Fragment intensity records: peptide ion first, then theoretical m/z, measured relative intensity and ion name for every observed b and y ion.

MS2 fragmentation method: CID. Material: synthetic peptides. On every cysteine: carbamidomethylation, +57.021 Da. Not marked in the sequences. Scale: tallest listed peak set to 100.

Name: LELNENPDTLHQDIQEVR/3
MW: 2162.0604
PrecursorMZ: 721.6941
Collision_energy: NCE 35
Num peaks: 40
243.134 7 b(2)
266.148 1 y(4)++
274.187 2 y(2)
356.218 2 b(3)
380.203 1 y(6)++
403.230 1 y(3)
470.261 1 b(4)
512.762 4 y(8)++
531.289 1 y(4)
569.304 2 y(9)++
599.304 3 b(5)
619.828 6 y(10)++
638.812 2 b(11)++
644.373 2 y(5)
677.341 3 y(11)++
713.346 4 b(6)
725.868 5 y(12)++
759.400 2 y(6)
760.355 1 b(13)++
782.889 30 y(13)++
810.399 1 b(7)
816.897 1 b(14)++
847.411 19 y(14)++
880.926 1 b(15)++
887.458 5 y(7)
904.432 39 y(15)++
925.426 1 b(8)
945.447 3 b(16)++
960.974 100 y(16)++
994.982 1 b(17)++
1024.517 3 y(8)
1025.495 7 y(17)++
1026.474 1 b(9)
1137.601 1 y(9)
1139.558 1 b(10)
1238.649 1 y(10)
1276.617 1 b(11)
1450.729 1 y(12)
1519.702 1 b(13)
1632.786 1 b(14)

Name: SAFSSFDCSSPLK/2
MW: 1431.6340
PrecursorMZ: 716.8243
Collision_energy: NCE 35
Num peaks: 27
260.197 1 y(2)
306.145 7 b(3)
346.176 1 y(6)++
357.250 20 y(3)
393.177 7 b(4)
444.282 24 y(4)
477.223 1 y(8)++
480.209 4 b(5)
520.740 1 y(9)++
531.314 10 y(5)
564.255 2 y(10)++
627.277 6 b(6)
637.790 100 y(11)++
673.308 3 y(12)++
691.344 12 y(6)
742.304 4 b(7)
806.371 31 y(7)
902.335 4 b(8)
953.440 39 y(8)
989.367 13 b(9)
1040.472 37 y(9)
1076.399 14 b(10)
1127.504 40 y(10)
1173.452 1 b(11)
1274.572 8 y(11)
1286.536 8 b(12)
1345.609 1 y(12)

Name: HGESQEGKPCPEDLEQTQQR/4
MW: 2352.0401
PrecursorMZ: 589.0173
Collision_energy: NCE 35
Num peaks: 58
175.119 2 y(1)
195.088 1 b(2)
206.085 1 b(4)++
216.122 1 y(3)++
266.646 3 y(4)++
270.114 1 b(5)++
285.131 1 b(8)+++
303.178 19 y(2)
317.482 1 b(9)+++
324.130 2 b(3)
330.675 10 y(5)++
334.635 7 b(6)++
363.146 1 b(7)++
370.826 4 b(10)+++
395.196 6 y(6)++
403.177 2 b(11)+++
411.162 1 b(4)
427.194 12 b(8)++
431.236 31 y(3)
446.191 8 b(12)+++
451.738 5 y(7)++
484.533 24 b(13)+++
509.252 3 y(8)++
522.228 49 b(14)+++
532.284 77 y(4)
539.221 5 b(5)
555.735 24 b(10)++
562.602 6 y(14)+++
565.242 36 b(15)+++
604.262 1 b(11)++
605.616 2 y(15)+++
607.928 9 b(16)+++
622.299 1 y(10)++
641.611 44 b(17)+++
648.302 1 y(16)+++
660.342 40 y(5)
668.263 15 b(6)
668.783 15 b(12)++
684.297 15 b(18)+++
702.315 1 y(11)++
725.285 6 b(7)
726.296 100 b(13)++
739.334 1 y(19)+++
750.841 1 y(12)++
782.838 98 b(14)++
789.385 15 y(6)
814.888 1 y(13)++
843.399 2 y(14)++
847.360 49 b(15)++
853.380 2 b(8)
911.389 17 b(16)++
950.433 1 b(9)
961.913 4 b(17)++
1015.466 1 y(17)++
1017.496 1 y(8)
1025.942 1 b(18)++
1079.987 1 y(18)++
1110.463 1 b(10)

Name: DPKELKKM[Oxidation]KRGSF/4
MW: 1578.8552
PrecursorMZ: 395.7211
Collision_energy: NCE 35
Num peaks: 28
235.616 1 b(4)++
247.795 1 y(6)+++
280.504 1 b(7)+++
292.158 1 b(5)++
310.140 1 y(3)
333.192 1 y(8)+++
341.182 1 b(3)
356.205 13 b(6)++
370.887 100 y(9)+++
371.189 100 y(6)++
413.901 1 y(10)+++
424.248 1 b(10)+++
435.237 15 y(7)++
443.255 1 b(11)+++
456.599 18 y(11)+++
466.241 2 y(4)
470.225 12 b(4)
472.266 3 b(12)+++
488.950 27 y(12)+++
499.284 4 y(8)++
555.826 1 y(9)++
583.309 1 b(5)
594.336 1 y(5)
620.348 1 y(10)++
684.395 1 y(11)++
711.404 1 b(6)
741.371 1 y(6)
869.466 1 y(7)

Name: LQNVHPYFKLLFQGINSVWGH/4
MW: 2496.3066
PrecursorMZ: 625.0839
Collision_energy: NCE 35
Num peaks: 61
200.092 1 y(3)++
213.098 4 y(2)
242.150 11 b(2)
249.627 1 y(4)++
293.143 1 y(5)++
296.664 2 b(5)++
350.164 5 y(6)++
356.193 2 b(3)
376.538 1 b(9)+++
399.178 20 y(3)
406.706 1 y(7)++
426.722 2 b(7)++
435.217 1 y(8)++
455.261 3 b(4)
498.246 13 y(4)
499.246 6 y(9)++
500.256 1 b(8)++
500.277 1 y(13)+++
500.950 1 b(12)+++
543.636 11 b(13)+++
549.300 1 y(14)+++
562.644 20 b(14)+++
564.303 7 b(9)++
572.780 4 y(10)++
585.278 28 y(5)
592.320 27 b(5)
603.654 3 y(15)+++
629.322 1 y(11)++
636.005 15 y(16)+++
638.353 9 b(16)+++
667.363 13 b(17)+++
677.388 7 b(11)++
681.691 8 y(17)+++
689.373 5 b(6)
699.321 59 y(6)
700.386 28 b(18)+++
714.714 7 y(18)+++
749.912 1 y(13)++
752.729 100 y(19)+++
762.413 5 b(19)+++
781.420 2 b(20)+++
812.405 3 y(7)
814.951 9 b(13)++
823.446 5 y(14)++
843.462 44 b(14)++
852.436 3 b(7)
869.426 14 y(8)
900.004 21 b(15)++
957.025 6 b(16)++
997.485 1 y(9)
999.505 2 b(8)
1000.541 10 b(17)++
1022.034 1 y(17)++
1050.075 6 b(18)++
1127.600 1 b(9)
1128.589 1 y(19)++
1144.553 1 y(10)
1192.619 1 y(20)++
1240.684 1 b(10)
1257.637 1 y(11)
1353.768 1 b(11)

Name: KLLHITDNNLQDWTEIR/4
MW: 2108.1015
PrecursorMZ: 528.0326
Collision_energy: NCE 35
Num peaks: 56
164.781 1 b(4)+++
175.119 5 y(1)
178.139 1 b(3)++
202.476 1 b(5)+++
209.126 1 y(3)++
236.159 1 b(6)+++
242.186 4 b(2)
259.650 5 y(4)++
274.501 4 b(7)+++
288.203 15 y(2)
303.210 3 b(5)++
312.515 1 b(8)+++
350.529 10 b(9)+++
352.690 18 y(5)++
353.734 3 b(6)++
355.270 4 b(3)
388.224 92 b(10)+++
410.203 23 y(6)++
411.248 6 b(7)++
417.246 32 y(3)
430.910 66 b(11)+++
468.269 20 b(8)++
469.253 52 b(12)+++
474.233 24 y(7)++
492.329 9 b(4)
518.293 79 y(4)
525.291 1 b(9)++
530.775 1 y(8)++
531.279 1 b(13)+++
564.962 33 b(14)+++
581.833 74 b(10)++
585.620 1 y(14)+++
605.413 12 b(5)
607.976 10 b(15)+++
644.818 4 y(10)++
645.671 50 b(16)+++
645.862 50 b(11)++
661.009 8 y(16)+++
702.331 2 y(11)++
703.375 100 b(12)++
704.373 60 y(5)
706.461 6 b(6)
752.855 1 y(12)++
796.415 15 b(13)++
809.397 2 y(13)++
819.400 85 y(6)
821.488 12 b(7)
846.939 3 b(14)++
877.926 1 y(14)++
911.460 7 b(15)++
934.469 1 y(15)++
935.531 1 b(8)
947.458 30 y(7)
1049.574 1 b(9)
1060.542 1 y(8)
1162.658 1 b(10)

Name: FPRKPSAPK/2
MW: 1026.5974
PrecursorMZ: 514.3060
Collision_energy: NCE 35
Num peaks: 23
147.113 1 y(1)
244.166 38 y(2)
245.128 4 b(2)
250.147 1 y(5)++
313.692 1 b(5)++
314.195 1 y(6)++
315.203 4 y(3)
357.208 1 b(6)++
392.245 16 y(7)++
392.727 16 b(7)++
401.230 6 b(3)
402.235 3 y(4)
440.772 13 y(8)++
441.253 27 b(8)++
499.287 10 y(5)
529.325 9 b(4)
626.377 2 b(5)
627.382 6 y(6)
713.409 2 b(6)
783.484 3 y(7)
784.446 100 b(7)
880.536 1 y(8)
881.499 2 b(8)

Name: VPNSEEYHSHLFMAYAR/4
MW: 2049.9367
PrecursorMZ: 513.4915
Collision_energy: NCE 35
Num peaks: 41
175.119 3 y(1)
197.128 5 b(2)
205.113 2 y(3)++
240.632 5 y(4)++
246.156 8 y(2)
306.152 12 y(5)++
311.171 1 b(3)
379.686 11 y(6)++
398.203 1 b(4)
409.219 48 y(3)
411.538 7 y(10)+++
436.228 5 y(7)++
465.892 47 y(11)+++
478.709 3 b(8)++
480.257 84 y(4)
522.225 1 b(9)++
527.246 4 b(5)
548.249 28 b(14)+++
548.274 28 y(9)++
551.921 2 y(13)+++
580.931 14 y(14)+++
590.755 57 b(10)++
602.603 1 b(15)+++
611.297 100 y(5)
616.803 6 y(10)++
626.282 1 b(16)+++
647.297 70 b(11)++
656.289 16 b(6)
698.335 6 y(11)++
758.365 16 y(6)
819.352 1 b(7)
827.378 5 y(13)++
871.449 17 y(7)
927.915 3 y(15)++
956.411 1 b(8)
1008.508 1 y(8)
1043.443 1 b(9)
1095.540 1 y(9)
1180.502 1 b(10)
1232.599 1 y(10)
1293.586 1 b(11)

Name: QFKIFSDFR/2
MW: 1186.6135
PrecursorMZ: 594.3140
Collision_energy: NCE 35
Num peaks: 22
175.119 1 y(1)
259.160 1 b(4)++
276.134 2 b(2)
322.187 100 y(2)
332.694 1 b(5)++
376.211 1 b(6)++
404.229 1 b(3)
433.724 1 b(7)++
437.214 2 y(3)
456.751 7 y(7)++
507.258 1 b(8)++
517.313 4 b(4)
524.246 6 y(4)
530.285 2 y(8)++
664.382 1 b(5)
671.315 25 y(5)
751.414 1 b(6)
784.399 15 y(6)
866.441 40 b(7)
912.494 8 y(7)
1013.509 1 b(8)
1059.562 1 y(8)